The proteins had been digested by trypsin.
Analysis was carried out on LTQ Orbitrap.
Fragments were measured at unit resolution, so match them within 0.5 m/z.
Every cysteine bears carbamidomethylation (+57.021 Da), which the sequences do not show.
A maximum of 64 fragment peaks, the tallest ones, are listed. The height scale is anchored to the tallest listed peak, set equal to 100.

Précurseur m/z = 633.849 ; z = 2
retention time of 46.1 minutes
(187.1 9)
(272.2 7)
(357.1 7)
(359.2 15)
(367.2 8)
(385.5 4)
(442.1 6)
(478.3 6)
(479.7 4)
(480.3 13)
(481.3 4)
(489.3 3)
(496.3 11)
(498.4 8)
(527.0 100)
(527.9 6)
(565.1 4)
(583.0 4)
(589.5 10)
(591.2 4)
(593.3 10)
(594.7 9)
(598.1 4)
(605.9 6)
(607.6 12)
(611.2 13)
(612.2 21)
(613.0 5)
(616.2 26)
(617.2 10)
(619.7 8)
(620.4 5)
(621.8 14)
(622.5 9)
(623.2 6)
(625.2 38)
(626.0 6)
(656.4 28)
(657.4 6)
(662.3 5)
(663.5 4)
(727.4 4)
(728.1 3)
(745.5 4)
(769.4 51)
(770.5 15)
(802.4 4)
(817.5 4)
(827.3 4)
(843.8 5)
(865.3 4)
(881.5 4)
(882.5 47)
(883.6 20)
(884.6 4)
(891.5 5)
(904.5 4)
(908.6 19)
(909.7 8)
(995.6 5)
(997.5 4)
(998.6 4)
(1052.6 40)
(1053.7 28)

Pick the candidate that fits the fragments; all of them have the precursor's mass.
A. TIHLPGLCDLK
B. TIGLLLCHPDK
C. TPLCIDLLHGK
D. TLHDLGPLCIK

It is B, TIGLLLCHPDK.

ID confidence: 99%
What each peak is: 187.1 -> a2, 272.2 -> b3, 359.2 -> y3, 478.3 -> y4-18, 480.3 -> b5-18, 481.3 -> b5-18 13C, 496.3 -> y4, 498.4 -> b5, 527.0 -> y9^2, 625.2 -> parent-18^2, 656.4 -> y5, 657.4 -> y5 13C, 769.4 -> y6, 770.5 -> y6 13C, 882.5 -> y7, 883.6 -> y7 13C, 908.6 -> b8, 909.7 -> b8 13C, 995.6 -> y8, 1052.6 -> y9, 1053.7 -> y9 13C